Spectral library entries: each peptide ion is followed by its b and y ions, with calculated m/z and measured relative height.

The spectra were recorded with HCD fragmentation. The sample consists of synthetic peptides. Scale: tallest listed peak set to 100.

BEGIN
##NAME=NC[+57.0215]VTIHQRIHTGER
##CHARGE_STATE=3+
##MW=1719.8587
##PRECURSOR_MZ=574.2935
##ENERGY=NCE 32
Mass       Rel. Int.  label
================================
175.119    26         y1
275.081    27         b2
374.149    9          b3
434.741    5          y7^2+
462.231    6          y4
498.770    14         y8^2+
567.300    41         y9^2+
623.842    25         y10^2+
674.366    100        y11^2+
723.900    84         y12^2+
803.915    13         y13^2+
END

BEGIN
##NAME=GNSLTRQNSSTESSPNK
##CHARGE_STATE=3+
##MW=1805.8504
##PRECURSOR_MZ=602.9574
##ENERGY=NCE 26
Mass       Rel. Int.  label
================================
147.113    2          y1
172.072    31         b2
259.104    19         b3
261.156    1          y2
315.172    1          b6^2+
331.161    1          y6^2+
358.208    15         y3
372.188    4          b4
379.201    1          b7^2+
381.685    10         y7^2+
425.201    3          y8^2+
436.223    5          b8^2+
445.241    11         y4
468.717    2          y9^2+
473.235    2          b5
479.739    14         b9^2+
523.255    6          b10^2+
525.739    1          y10^2+
532.273    33         y5
573.779    2          b11^2+
589.768    2          y11^2+
629.337    5          b6
638.300    3          b12^2+
661.315    34         y6
667.818    18         y12^2+
681.816    1          b13^2+
718.342    100        y13^2+
757.395    7          b7
762.363    48         y7
774.884    49         y14^2+
818.400    94         y15^2+
849.395    36         y8
871.438    5          b8
875.422    1          y16^2+
936.427    13         y9
958.470    4          b9
1045.502   4          b10
1050.470   3          y10
1146.550   1          b11
1178.528   1          y11
END

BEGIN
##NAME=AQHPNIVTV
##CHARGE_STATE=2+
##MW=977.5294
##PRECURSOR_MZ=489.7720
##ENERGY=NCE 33
Mass       Rel. Int.  label
================================
110.071    17         imm. H
118.086    30         y1
200.103    4          b2
219.134    90         y2
274.632    4          b5^2+
318.202    1          y3
331.174    2          b6^2+
337.162    60         b3
431.233    3          b8^2+
548.258    34         b5
661.342    100        b6
760.410    38         b7
861.458    6          b8
END